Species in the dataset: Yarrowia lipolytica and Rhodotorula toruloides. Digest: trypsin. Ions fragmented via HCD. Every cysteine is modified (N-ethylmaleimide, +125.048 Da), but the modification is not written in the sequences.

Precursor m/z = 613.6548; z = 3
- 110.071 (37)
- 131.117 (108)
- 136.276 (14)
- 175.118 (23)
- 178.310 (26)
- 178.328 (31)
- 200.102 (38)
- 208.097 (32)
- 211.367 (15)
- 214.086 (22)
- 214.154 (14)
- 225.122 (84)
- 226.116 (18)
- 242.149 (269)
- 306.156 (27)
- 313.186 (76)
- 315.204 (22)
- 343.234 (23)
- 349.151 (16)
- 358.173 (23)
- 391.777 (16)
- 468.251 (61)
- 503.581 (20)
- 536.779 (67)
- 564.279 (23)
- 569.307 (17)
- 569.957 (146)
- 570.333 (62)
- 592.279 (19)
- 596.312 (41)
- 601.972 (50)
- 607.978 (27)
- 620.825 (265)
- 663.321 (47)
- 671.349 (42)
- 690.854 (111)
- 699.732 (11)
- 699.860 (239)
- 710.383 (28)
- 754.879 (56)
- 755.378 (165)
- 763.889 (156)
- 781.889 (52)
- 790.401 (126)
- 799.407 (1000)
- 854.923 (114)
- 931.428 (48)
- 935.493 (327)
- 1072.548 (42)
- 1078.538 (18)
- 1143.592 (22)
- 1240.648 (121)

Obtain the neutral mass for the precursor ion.
Subtract 1.00728 from the m/z and multiply the result by 3: 1837.943 Da.

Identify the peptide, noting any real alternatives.
LQAQGTPAHPQTYTGIR (99%)

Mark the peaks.
110.071	imm(H)
175.118	y1
200.102	internal QA
214.154	a2
225.122	b2-NH3
226.116	internal PQ
242.149	b2
306.156	internal PAH
313.186	b3
358.173	internal AQGT
468.251	y8^2+
536.779	y9^2+
607.978	prec-NH3^3+
620.825	y11^2+
671.349	y12^2+
690.854	y13-H2O^2+
699.860	y13^2+
710.383	y6
754.879	y14-H2O^2+
755.378	y14-NH3^2+
763.889	y14^2+
790.401	y15-H2O^2+
799.407	y15^2+
854.923	y16-NH3^2+
935.493	y8
1072.548	y9
1143.592	y10
1240.648	y11

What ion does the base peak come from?
The signal at m/z 799.407 is annotated y15^2+: the last 15 residues (AQGTPAHPQTYTGIR), charge 2+.

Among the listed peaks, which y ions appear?
y1, y6, y8, y9, y10, y11, y12, y13, y14 and y15.